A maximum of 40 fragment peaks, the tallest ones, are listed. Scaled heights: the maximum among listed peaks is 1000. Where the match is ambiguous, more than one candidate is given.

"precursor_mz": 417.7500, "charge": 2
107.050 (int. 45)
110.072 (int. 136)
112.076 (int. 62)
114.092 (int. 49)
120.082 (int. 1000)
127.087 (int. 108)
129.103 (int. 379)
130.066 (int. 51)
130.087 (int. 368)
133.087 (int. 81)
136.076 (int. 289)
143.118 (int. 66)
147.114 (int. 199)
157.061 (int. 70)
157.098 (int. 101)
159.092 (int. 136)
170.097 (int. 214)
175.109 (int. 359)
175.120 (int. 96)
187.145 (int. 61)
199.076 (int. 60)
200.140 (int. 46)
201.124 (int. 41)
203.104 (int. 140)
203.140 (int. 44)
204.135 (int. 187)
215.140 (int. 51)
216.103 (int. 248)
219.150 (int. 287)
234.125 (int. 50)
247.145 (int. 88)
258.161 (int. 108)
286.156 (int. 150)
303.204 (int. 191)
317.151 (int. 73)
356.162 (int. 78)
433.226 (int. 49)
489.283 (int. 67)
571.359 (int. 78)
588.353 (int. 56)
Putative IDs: {"VFVWVGK": "secure, 98%"}
Mods: none
Calculated mass: 833.4800 Da
Error: +6.6 ppm
Neutral mass: 833.485 Da
Cleavage: one end was not made by the enzyme
Assigned peaks:
  120.082 imm. F
  129.103 y1-H2O
  130.087 y1-NH3
  219.150 a2
  147.114 y1
  303.204 y3
  204.135 y2
  286.156 int(VW)
  159.092 imm. W
  258.161 int(VW-CO)
  157.098 int(VG)
  247.145 b2
  489.283 y4
  588.353 y5
  433.226 int(FVW)

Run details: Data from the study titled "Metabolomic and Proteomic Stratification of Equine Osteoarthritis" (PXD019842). Sample species: Equus caballus. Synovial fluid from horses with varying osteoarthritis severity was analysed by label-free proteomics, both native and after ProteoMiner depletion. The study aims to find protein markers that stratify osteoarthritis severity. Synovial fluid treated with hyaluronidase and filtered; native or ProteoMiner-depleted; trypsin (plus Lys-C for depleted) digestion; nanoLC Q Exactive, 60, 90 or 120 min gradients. Recorded for this sample: material: synovial fluid; extract: ProteoMiner depleted. Peptides were produced with trypsin as the protease. The instrument was Q Exactive.